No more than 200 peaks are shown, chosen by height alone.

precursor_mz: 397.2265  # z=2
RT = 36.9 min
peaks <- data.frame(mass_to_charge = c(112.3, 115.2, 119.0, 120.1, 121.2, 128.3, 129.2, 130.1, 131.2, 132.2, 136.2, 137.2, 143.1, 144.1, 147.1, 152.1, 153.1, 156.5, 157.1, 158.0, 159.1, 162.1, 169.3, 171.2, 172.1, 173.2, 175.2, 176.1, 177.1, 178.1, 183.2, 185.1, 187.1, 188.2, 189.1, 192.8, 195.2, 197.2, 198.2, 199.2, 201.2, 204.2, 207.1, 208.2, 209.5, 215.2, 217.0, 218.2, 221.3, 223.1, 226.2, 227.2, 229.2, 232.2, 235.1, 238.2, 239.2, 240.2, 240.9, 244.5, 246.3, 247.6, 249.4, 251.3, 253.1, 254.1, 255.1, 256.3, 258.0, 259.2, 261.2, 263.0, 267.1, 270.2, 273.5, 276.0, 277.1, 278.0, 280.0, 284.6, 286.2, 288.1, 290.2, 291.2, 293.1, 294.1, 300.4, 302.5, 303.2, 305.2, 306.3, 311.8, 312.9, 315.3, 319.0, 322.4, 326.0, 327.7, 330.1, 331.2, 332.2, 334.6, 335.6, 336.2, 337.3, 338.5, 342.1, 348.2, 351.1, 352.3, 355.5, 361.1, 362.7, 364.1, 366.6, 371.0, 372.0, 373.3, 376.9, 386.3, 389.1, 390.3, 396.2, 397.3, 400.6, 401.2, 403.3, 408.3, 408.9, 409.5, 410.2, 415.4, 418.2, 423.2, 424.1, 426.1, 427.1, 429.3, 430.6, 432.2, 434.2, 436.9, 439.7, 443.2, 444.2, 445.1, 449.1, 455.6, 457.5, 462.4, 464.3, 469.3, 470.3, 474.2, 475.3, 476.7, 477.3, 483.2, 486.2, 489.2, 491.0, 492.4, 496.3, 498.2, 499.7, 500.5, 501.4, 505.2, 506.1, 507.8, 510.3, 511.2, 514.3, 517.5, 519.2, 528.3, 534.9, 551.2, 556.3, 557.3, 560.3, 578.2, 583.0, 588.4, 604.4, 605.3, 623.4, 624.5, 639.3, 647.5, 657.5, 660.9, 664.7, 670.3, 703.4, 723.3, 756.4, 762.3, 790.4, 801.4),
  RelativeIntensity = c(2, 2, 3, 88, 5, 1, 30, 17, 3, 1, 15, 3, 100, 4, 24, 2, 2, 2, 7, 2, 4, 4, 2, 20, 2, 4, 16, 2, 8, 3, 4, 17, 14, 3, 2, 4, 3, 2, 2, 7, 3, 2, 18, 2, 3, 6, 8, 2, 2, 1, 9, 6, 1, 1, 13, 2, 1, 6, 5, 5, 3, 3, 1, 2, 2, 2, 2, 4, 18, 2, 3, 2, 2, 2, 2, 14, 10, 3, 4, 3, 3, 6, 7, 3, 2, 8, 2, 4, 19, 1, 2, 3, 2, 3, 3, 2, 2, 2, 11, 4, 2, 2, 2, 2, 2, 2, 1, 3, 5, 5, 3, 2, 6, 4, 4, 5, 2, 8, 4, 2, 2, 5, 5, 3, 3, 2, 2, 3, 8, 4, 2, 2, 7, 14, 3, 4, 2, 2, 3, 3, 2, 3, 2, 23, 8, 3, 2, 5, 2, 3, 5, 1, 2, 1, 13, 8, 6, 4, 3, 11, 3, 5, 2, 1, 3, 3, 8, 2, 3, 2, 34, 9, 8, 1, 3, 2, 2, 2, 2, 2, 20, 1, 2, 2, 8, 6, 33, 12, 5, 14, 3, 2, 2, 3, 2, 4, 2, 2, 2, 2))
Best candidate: AVISFEK
Confidence: high
Theoretical neutral mass: 792.4382 Da
Bond coverage: 5 of 6
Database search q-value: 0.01
Source protein: Histidine kinase (KEC54_05010, A0AAX3WL86)
Location: 469-475
Marked peaks: imm F (120.1) | y(1)-H2O (129.2) | a(2) (143.1) | y(1) (147.1) | b(2) (171.2) | y(2) (276.0) | y(3) (423.2) | y(3) isotope (424.1) | y(4) (510.3) | y(4) isotope (511.2) | y(5) (623.4) | y(5) isotope (624.5) | b(6) (647.5)

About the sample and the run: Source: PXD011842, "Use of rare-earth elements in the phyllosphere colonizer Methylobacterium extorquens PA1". The material is from Methylorubrum extorquens PA1. Sample details: strain: PA1; material: bacterial cells. Digestion protease: trypsin. The fragmentation method was HCD, and the measurements were made on Orbitrap Fusion. MS2 resolution: low (0.5 m/z tolerance).